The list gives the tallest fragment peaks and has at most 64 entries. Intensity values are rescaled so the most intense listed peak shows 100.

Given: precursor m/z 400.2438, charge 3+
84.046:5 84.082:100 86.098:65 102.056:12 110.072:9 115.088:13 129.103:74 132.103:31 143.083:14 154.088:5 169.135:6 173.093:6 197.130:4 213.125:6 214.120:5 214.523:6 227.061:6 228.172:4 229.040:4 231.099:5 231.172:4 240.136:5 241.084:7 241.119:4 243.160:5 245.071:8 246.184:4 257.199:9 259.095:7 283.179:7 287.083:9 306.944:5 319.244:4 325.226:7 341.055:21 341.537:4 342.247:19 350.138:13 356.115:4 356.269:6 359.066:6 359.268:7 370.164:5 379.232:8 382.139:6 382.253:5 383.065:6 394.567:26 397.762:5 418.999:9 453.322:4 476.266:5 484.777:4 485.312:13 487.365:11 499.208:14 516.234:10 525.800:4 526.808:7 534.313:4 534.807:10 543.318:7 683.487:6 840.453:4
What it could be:
  KEEEPVKKVL, probability 0.99
Molecular formula: C54H95N13O17
Monoisotopic mass: 1197.6969 Da
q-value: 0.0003
Protein's organism: Homo sapiens
Precursor neutral mass: 1197.710 Da
Marked peaks: {"84.082": "immonium K-NH3", "86.098": "immonium L/I", "132.103": "y1", "394.567": "precursor-NH3^3+", "342.247": "y6^2+", "499.208": "b4-NH3", "102.056": "immonium E", "487.365": "y4", "516.234": "b4", "359.268": "y3", "325.226": "internal-PVK", "526.808": "y9-H2O^2+", "356.269": "internal-VKK", "683.487": "y6", "476.266": "b8-NH3^2+", "84.046": "immonium E-H2O", "397.762": "y7-H2O^2+", "240.136": "b2-H2O", "370.164": "b3-NH3", "241.119": "b2-NH3", "453.322": "internal-PVKK", "231.172": "y2", "534.313": "b9^2+", "525.800": "b9-NH3^2+", "484.777": "b8^2+", "840.453": "b7"}

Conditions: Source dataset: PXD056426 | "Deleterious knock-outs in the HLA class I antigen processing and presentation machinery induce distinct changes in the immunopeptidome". The sample analysed here came from Homo sapiens. The sample: strain: HAP1; material: cultured cells; extract: HLA class I immunopeptides (W6/32 immunoprecipitation). Digestion enzyme: none used. MS/MS on Q Exactive HF, fragmentation by HCD.